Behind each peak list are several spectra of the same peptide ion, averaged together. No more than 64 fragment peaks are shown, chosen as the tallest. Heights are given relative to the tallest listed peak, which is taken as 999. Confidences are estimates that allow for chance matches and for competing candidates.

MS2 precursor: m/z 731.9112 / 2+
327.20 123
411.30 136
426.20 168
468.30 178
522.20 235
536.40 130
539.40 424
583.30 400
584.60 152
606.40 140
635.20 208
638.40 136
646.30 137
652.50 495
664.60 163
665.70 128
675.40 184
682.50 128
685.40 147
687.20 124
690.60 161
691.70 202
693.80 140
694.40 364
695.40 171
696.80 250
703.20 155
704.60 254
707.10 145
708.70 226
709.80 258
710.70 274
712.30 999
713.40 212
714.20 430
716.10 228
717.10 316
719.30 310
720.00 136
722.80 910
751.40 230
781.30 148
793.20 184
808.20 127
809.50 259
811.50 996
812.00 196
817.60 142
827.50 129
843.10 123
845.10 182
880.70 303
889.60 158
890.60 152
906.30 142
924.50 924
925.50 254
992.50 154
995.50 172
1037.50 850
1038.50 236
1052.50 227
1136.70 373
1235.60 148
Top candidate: INVVLIVEDGTYK
Posterior probability: 99%
Runners-up: none
Mods: none
Bond coverage: 10 of 12
Source protein: Uncharacterized protein SPBC1E8.03c (SPBC1E8.03c, O42968)
Residues: 250-262
Peaks accounted for:
m/z 411.30: y3
m/z 468.30: y4
m/z 583.30: y5
m/z 712.30: y6
m/z 811.50: y7
m/z 924.50: y8
m/z 1037.50: y9
m/z 1136.70: y10
m/z 1235.60: y11
m/z 675.40: y12(2+)
m/z 327.20: b3
m/z 426.20: b4
m/z 539.40: b5
m/z 652.50: b6
m/z 751.40: b7
m/z 880.70: b8
m/z 995.50: b9
m/z 1052.50: b10
m/z 722.80: parent-H2O(2+)
m/z 713.40: y6 13C
m/z 925.50: y8 13C
m/z 1038.50: y9 13C

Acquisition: In terms of species, the sample is from Schizosaccharomyces pombe. Method used for fragmentation: CID. The fragment scans are low resolution (about ±0.5 m/z).